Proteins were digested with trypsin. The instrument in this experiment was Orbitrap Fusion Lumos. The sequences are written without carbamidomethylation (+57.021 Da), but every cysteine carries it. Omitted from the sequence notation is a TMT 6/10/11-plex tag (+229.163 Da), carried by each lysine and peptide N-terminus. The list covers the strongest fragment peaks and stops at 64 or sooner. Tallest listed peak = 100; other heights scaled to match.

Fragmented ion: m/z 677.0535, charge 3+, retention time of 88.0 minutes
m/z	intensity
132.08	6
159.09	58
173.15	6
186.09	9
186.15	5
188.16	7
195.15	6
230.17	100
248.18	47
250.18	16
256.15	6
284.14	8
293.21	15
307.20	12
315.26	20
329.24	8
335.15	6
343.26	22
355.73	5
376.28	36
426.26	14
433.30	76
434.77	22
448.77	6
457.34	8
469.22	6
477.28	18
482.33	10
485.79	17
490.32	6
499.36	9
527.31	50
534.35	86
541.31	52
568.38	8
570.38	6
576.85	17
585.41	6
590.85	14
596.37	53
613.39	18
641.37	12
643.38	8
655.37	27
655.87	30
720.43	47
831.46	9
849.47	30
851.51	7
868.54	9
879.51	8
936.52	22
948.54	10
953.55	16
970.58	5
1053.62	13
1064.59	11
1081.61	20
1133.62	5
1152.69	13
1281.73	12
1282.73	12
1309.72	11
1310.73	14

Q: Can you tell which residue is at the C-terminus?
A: Lysine [K].

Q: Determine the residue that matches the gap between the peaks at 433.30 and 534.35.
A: The distance between the peaks is 101.05, which fits the residue mass of threonine (T), 101.05.

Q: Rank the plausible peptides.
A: IRNPWGQVEWTGK
Est. probability: 99%

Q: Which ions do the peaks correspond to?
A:
376.28,y1
433.30,y2
534.35,y3
720.43,y4
849.47,y5
948.54,y6
1133.62,y8
343.26,b1
499.36,b2
250.18,b2^2
613.39,b3
307.20,b3^2
355.73,b4^2
448.77,b5^2
953.55,b6
477.28,b6^2
1081.61,b7
541.31,b7^2
590.85,b8^2
1309.72,b9
655.37,b9^2
831.46,y5-H2O
482.33,b2-NH3
596.37,b3-NH3
879.51,b5-NH3
936.52,b6-NH3
1064.59,b7-NH3
315.26,a1
585.41,a3
1053.62,a7
1281.73,a9
186.09,int. GQ
256.15,int. PW-CO
284.14,int. PW
469.22,int. PWGQ
159.09,W immonium
230.17,intact tag
655.87,b9^2 isotope
1282.73,a9 isotope
1310.73,b9 isotope

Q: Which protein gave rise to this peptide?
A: Calpain-2 catalytic subunit (Capn2, O08529), residues 284 to 296; number of other genes with the same peptide: 1.

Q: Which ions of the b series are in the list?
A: b1, b2, b3, b4, b5, b6, b7, b8 and b9.

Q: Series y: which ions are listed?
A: y1, y2, y3, y4, y5, y6 and y8.

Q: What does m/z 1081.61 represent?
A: For m/z 1081.61, the assignment is b7: the first 7 residues (IRNPWGQ), charge 1+.